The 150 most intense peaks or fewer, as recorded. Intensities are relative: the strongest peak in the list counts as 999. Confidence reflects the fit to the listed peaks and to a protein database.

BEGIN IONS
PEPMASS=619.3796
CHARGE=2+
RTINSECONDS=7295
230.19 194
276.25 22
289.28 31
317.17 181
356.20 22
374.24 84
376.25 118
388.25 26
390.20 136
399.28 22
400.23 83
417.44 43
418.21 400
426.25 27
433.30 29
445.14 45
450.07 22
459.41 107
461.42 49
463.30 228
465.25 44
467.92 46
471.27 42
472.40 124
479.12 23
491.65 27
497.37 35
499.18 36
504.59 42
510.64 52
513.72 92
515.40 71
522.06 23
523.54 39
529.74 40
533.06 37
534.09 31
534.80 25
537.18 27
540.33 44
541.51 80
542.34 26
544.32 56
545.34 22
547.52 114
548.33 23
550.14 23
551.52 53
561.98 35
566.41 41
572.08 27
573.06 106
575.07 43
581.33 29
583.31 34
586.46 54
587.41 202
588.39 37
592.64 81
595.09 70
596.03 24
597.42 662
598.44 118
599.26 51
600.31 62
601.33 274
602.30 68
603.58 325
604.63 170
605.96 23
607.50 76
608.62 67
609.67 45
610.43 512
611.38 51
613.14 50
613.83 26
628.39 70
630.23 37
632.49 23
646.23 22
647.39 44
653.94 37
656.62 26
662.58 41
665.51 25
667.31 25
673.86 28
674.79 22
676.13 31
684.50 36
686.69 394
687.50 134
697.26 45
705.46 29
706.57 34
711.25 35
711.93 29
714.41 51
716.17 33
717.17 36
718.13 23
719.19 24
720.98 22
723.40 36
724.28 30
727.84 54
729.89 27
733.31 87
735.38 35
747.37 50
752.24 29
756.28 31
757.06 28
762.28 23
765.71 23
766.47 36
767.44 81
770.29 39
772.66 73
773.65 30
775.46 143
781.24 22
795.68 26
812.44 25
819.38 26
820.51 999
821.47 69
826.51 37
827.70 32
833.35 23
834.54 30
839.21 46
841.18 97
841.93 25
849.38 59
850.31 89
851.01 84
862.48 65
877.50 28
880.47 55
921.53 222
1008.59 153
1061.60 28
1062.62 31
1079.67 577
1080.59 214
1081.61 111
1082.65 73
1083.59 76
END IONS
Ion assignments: 317.17 b1 | 376.25 y1 | 390.20 a2 | 400.23 b2-H2O | 418.21 b2 | 463.30 y2 | 497.37 b3-H2O | 628.39 b4 | 705.46 y4-H2O | 723.40 y4 | 775.46 b5 | 820.51 y5 | 821.47 y5 M+1 | 862.48 b6 | 921.53 y6
Best match: (tmt)-STPIFSK(tmt)
Estimated confidence: 0.99
PTMs: a TMT 6/10/11-plex tag on the N-terminus and a TMT 6/10/11-plex tag on K7
Molecular formula: C52[13C]8H98N10[15N]2O15
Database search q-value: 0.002
Precursor neutral mass: 1236.745 Da
Order not shown by the fragments: none

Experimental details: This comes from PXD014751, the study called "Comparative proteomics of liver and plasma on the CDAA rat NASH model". The origin of the sample is Rattus norvegicus. Sample details: strain: Han Wistar (RjHan:WI); time: 12 weeks on diet; diet: CDAA and CSAA animals mixed in one TMT plex. Peptides were generated by digestion with trypsin. Fragmentation by CID; spectra measured on Orbitrap Fusion Lumos. Expect fragment mass errors of up to 0.5 m/z.